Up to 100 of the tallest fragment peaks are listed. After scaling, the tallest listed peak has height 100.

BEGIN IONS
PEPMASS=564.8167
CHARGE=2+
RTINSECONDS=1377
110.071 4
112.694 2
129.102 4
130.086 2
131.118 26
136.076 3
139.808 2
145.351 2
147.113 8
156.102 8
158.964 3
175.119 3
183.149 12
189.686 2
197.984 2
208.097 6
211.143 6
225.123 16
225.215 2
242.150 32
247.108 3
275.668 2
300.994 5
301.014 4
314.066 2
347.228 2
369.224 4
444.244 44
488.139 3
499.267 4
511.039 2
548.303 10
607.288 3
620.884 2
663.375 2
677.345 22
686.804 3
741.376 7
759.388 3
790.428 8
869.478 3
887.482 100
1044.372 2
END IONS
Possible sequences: {"LQPIESNK[Lactyl]K": "fairly confident, 90%"}
Modifications: lactylation on K8; Chemical formula: C49H85N13O17; Monoisotopic mass: 1127.6186 Da; Precursor mass error: +0.2 ppm; Share of listed intensity explained: 73%; Bond coverage: 6 of 8; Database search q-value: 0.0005; Observed mass: 1127.619 Da
Peak annotations:
y1: 147.113
y2: 347.228
y4: 548.303
y5: 677.345
y6: 790.428
y7: 887.482
y7 2+: 444.244
b2: 242.150
y1-H2O: 129.102
y1-NH3: 130.086
y7-H2O: 869.478
y8-H2O 2+: 499.267
b2-NH3: 225.123
int PI-CO: 183.149
int PI: 211.143
int PIESNK[Lactyl]: 741.376

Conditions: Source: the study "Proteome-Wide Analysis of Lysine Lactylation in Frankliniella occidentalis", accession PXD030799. The sample was obtained from Frankliniella sp. BIOUG14947-G11. Sample details: material: whole insect; extract: anti-lactyllysine immunoaffinity enrichment. Enzyme: trypsin. Setup: Q Exactive HF, HCD.